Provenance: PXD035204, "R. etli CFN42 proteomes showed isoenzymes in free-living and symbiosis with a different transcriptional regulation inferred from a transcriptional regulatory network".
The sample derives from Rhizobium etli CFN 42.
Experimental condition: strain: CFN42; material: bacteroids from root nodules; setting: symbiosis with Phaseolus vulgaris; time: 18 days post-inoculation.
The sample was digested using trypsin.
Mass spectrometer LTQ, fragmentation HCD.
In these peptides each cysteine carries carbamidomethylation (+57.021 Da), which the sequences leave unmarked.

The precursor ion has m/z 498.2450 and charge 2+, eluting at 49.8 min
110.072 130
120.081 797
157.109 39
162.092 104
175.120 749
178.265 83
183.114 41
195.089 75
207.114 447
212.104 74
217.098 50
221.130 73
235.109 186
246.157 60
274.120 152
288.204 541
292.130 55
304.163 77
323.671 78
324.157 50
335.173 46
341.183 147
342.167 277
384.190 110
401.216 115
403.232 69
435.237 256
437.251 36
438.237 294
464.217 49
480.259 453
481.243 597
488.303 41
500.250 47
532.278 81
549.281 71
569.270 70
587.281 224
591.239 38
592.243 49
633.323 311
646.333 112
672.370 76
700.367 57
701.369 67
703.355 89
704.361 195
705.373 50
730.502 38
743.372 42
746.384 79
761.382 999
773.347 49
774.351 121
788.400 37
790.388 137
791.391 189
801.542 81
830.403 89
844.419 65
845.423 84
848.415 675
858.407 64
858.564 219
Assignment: FSGATEDIR
Est. probability: 0.99
Runners-up: n/a
Modifications: none | Formula: C42H66N12O16 | Mass error: +3.5 ppm | Intensity explained: 51% | Source protein: Hypothetical conserved protein (RHE_CH02340, Q2K7R6) | Residues: 2020-2028 | Protein's organism: Rhizobium etli | Order not fixed by the main ion series: none
Fragment ions: 761.382 (y7+), 120.081 (imm F), 175.120 (y1+), 848.415 (y8+), 288.204 (y2+), 207.114 (a2+), 633.323 (y5+), 704.361 (y6+), 235.109 (b2+), 274.120 (b3-H2O+), 830.403 (y8-H2O+), 532.278 (y4+), 403.232 (y3+), 292.130 (b3+), 217.098 (b2-H2O+), 464.217 (b5+), 743.372 (y7-H2O+), 157.109 (y1-H2O+)